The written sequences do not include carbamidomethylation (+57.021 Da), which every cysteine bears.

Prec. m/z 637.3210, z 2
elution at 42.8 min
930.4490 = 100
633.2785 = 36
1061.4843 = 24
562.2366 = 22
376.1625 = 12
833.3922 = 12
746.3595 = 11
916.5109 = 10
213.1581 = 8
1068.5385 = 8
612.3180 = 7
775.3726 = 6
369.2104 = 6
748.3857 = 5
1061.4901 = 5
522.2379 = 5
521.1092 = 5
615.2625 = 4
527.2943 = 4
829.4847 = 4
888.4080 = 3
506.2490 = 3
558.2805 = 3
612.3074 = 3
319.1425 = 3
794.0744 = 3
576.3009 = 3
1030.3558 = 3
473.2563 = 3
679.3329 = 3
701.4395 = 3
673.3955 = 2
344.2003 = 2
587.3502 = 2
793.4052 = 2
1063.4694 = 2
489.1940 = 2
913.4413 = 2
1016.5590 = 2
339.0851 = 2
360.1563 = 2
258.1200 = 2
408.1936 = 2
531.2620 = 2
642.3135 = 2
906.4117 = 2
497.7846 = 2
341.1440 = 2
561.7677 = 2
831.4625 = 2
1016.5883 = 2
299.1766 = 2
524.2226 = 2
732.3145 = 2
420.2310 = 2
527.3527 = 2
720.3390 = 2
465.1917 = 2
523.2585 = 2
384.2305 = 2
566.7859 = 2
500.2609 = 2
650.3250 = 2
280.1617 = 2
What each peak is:
319.1425	y_2 +YH
376.1625	y_3 +G
562.2366	y_4 +W
633.2785	y_5 +A
746.3595	y_6 +L
833.3922	y_7 +S
930.4490	y_8 +P
1061.4901	y_9 +M
213.1581	b_2 +LV
344.2003	b_3 +M
408.1936	y_7-H2O++
522.2379	y_9-H2O++
369.2104	internal-PSLA
612.3180	internal-PSLAWG
Leading candidate: LVMPSLAWGYH
Confidence in the match: 0.99
Close rivals: none
Modified residues: none
Molecular formula: C61H88N14O14S
Calculated mass: 1272.6325 Da
Mass error: -4.0 ppm
Matched intensity: 59%
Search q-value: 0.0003
Source protein: ATP-grasp domain protein (CCNA_03848, A0A0H3CDC5)
Protein positions: 54-64
Neutral mass: 1272.627 Da
Specificity: one end was not made by the enzyme

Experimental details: Organism: Caulobacter vibrioides NA1000. Sample details: strain: NA1000; material: whole cells. The sample was digested using trypsin. Source instrument: timsTOF Pro.